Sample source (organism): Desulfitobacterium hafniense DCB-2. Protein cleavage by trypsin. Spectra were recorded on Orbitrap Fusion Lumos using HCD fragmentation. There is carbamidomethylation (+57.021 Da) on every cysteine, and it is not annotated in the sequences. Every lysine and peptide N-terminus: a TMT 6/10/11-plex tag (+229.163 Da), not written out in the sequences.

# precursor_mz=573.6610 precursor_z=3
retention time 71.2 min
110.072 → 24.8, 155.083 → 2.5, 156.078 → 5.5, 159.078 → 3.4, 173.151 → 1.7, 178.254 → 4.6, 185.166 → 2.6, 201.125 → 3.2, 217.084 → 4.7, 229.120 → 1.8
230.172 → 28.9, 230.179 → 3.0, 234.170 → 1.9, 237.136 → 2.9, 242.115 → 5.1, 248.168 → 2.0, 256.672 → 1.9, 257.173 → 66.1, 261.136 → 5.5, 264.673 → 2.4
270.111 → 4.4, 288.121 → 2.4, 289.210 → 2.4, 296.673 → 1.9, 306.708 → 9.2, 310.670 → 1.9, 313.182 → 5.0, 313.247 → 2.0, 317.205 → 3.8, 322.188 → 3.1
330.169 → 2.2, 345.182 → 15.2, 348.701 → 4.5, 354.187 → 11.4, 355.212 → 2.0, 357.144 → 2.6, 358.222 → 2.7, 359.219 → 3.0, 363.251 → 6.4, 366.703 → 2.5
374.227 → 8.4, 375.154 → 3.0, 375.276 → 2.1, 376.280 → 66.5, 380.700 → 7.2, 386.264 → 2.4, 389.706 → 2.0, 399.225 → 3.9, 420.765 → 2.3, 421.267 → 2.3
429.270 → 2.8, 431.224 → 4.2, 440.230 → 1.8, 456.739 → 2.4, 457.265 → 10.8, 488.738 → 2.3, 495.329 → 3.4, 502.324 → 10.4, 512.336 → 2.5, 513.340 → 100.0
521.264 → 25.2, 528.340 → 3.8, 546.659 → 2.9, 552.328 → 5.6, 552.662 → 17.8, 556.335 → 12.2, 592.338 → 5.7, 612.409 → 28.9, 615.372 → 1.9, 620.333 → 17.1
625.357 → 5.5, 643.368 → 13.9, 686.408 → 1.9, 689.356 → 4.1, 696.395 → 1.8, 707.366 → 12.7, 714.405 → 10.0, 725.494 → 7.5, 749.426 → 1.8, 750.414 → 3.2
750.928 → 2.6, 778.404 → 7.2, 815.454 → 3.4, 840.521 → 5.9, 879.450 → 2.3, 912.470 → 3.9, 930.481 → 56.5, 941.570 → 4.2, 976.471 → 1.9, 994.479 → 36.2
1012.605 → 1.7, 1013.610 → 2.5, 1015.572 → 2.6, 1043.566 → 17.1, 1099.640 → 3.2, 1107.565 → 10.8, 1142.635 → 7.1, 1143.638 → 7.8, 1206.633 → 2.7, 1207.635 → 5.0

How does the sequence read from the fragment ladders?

The uncharged mass of the precursor at m/z 573.6610 (3+) is 1717.961 Da.

Beginning at water plus a proton (19.018), read the y ions from the C-terminus:
y1 376.280: +357.262 = K(+229.16)
y2 513.340: +137.060 = H
y3 612.409: +99.069 = V
y4 725.494: +113.085 = L/I
y5 840.521: +115.027 = D
y6 941.570: +101.049 = T
y7 1012.605: +71.035 = A
y8 1099.640: +87.035 = S
Going from the last y ion to the whole peptide (MH+): 619.33 = a stretch of undetermined residues

b series read N-terminus first; origin at a proton (1.007):
b1 317.205: +316.198 = S with the terminal +229.16
b2 374.227: +57.022 = G
b3 521.264: +147.037 = M(+15.99)
b4 620.333: +99.069 = V
b5 707.366: +87.033 = S
b6 778.404: +71.038 = A
b7 879.450: +101.046 = T
b8 994.479: +115.029 = D
b9 1107.565: +113.086 = L/I
b10 1206.633: +99.068 = V
Delta mass, final b ion to full peptide (MH+ minus water): 494.32 = maybe H + K(+229.16); order not shown

The assignment is SGM[Oxidation]VSATDLVHK, and calculation gives its mass as 1717.944 Da. These steps cannot tell L from I.

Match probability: 99%
Ion assignments:
110.072	imm H
159.078	internal SA
201.125	internal DL-CO
217.084	internal TD
229.120	internal DL
230.172	intact tag
237.136	internal VH
257.173	y2++
270.111	internal ATD-H2O
288.121	internal ATD
289.210	a1
306.708	y3++
317.205	b1
330.169	internal TDL
363.251	y4++
374.227	b2
375.154	internal SATD
376.280	y1
420.765	y5++
421.267	y5++ M+1
457.265	b3-CH4SO
495.329	y2-H2O
513.340	y2
521.264	b3
552.328	p-CH4SO+++
556.335	b4-CH4SO
592.338	a4
612.409	y3
620.333	b4
643.368	b5-CH4SO
689.356	b5-H2O
707.366	b5
714.405	b6-CH4SO
725.494	y4
750.414	a6
778.404	b6
815.454	b7-CH4SO
840.521	y5
879.450	b7
930.481	b8-CH4SO
941.570	y6
976.471	b8-H2O
994.479	b8
1012.605	y7
1043.566	b9-CH4SO
1099.640	y8
1107.565	b9
1142.635	b10-CH4SO
1143.638	b10-CH4SO M+1
1206.633	b10